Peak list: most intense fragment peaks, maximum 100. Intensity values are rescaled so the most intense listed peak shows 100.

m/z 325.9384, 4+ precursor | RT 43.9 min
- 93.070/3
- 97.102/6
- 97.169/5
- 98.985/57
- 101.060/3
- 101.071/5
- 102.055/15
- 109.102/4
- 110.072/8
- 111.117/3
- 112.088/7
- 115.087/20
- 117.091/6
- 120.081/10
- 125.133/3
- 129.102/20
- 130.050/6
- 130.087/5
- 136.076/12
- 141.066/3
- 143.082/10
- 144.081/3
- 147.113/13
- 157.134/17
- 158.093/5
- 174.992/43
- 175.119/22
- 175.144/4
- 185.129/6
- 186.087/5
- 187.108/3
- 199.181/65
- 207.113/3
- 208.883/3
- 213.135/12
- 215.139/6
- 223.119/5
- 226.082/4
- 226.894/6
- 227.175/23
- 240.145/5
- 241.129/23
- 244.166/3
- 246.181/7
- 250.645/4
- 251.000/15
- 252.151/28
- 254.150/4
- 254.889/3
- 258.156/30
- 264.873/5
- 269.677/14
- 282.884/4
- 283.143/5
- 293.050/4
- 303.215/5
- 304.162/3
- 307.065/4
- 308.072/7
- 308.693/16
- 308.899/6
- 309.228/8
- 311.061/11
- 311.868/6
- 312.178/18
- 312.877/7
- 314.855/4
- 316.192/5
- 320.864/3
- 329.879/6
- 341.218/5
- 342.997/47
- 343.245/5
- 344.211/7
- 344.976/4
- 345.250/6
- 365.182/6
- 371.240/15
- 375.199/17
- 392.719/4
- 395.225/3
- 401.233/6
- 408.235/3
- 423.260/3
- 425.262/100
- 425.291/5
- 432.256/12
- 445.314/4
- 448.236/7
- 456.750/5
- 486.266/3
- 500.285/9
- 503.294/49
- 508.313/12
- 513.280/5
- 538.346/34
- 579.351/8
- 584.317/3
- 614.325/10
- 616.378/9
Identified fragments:
102.06 → immonium E
112.09 → immonium R-NH3
129.10 → y1-H2O
130.09 → y1-NH3
147.11 → y1
240.15 → b2-H2O
241.13 → b2-NH3
250.65 → b4^2
252.15 → y4^2
258.16 → b2
303.22 → y2
308.69 → y5^2
343.25 → a3
344.21 → y6^2
371.24 → b3
392.72 → y7-NH3^2
401.23 → y7^2
432.26 → y3
456.75 → y8-H2O^2
486.27 → y4-NH3
500.29 → b4
503.29 → y4
513.28 → internal RIEN
614.33 → b5
616.38 → y5
Proposed sequence: TRIENAIAERK [almost certain, 99%]
Mass error: -1.1 ppm; Backbone bonds with an ion: 9 of 10; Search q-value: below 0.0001; Organism: Drosophila melanogaster; Order not shown by the fragments: T1-R2

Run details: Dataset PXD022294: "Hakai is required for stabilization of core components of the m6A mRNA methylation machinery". Sample species: Drosophila melanogaster. Digestion was done with trypsin. Fragmentation by HCD; spectra measured on Q Exactive Plus.